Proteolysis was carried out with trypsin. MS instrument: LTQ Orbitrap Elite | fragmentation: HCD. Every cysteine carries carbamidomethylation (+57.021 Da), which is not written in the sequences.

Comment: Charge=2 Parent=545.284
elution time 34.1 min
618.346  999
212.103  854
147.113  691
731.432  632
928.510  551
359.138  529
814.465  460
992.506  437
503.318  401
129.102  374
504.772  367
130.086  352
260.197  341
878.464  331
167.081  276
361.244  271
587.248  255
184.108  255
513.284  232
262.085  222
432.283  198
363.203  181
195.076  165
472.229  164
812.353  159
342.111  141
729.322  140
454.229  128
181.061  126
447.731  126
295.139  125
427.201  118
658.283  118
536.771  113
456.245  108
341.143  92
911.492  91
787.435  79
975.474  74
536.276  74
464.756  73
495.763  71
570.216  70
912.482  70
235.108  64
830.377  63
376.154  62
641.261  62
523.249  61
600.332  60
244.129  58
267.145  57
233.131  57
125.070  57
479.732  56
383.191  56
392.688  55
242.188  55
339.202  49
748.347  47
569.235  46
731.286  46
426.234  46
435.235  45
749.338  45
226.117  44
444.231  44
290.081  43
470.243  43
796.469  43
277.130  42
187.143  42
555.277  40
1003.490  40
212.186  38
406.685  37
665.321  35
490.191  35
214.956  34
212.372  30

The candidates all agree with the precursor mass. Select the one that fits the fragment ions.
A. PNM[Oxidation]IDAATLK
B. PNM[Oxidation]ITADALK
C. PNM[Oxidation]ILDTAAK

A: PNM[Oxidation]IDAATLK. Matched b and y ions per candidate: 15 for A, 10 for B and 8 for C.

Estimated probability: 99%
Annotated peaks: 618.35 -> y6; 212.10 -> b2; 147.11 -> y1; 731.43 -> y7; 928.51 -> y9-CH4SO; 359.14 -> b3; 814.47 -> y8-CH4SO; 992.51 -> y9; 503.32 -> y5; 129.10 -> y1-H2O; 130.09 -> y1-NH3; 260.20 -> y2; 878.46 -> y8; 361.24 -> y3; 587.25 -> b5; 184.11 -> a2; 513.28 -> precursor-CH4SO 2+; 262.09 -> int. NM[Oxidation]; 432.28 -> y4; 195.08 -> b2-NH3; 812.35 -> b8-H2O; 342.11 -> b3-NH3; 729.32 -> b7; 295.14 -> b3-CH4SO; 658.28 -> b6; 536.77 -> precursor-NH3 2+; 975.47 -> y9-NH3; 536.28 -> precursor-H2O 2+; 830.38 -> b8; 376.15 -> int. M[Oxidation]ID; 641.26 -> b6-NH3; 523.25 -> b5-CH4SO; 600.33 -> y6-H2O; 244.13 -> int. AAT; 242.19 -> y2-H2O; 569.24 -> b5-H2O; 226.12 -> int. AAT-H2O; 665.32 -> b7-CH4SO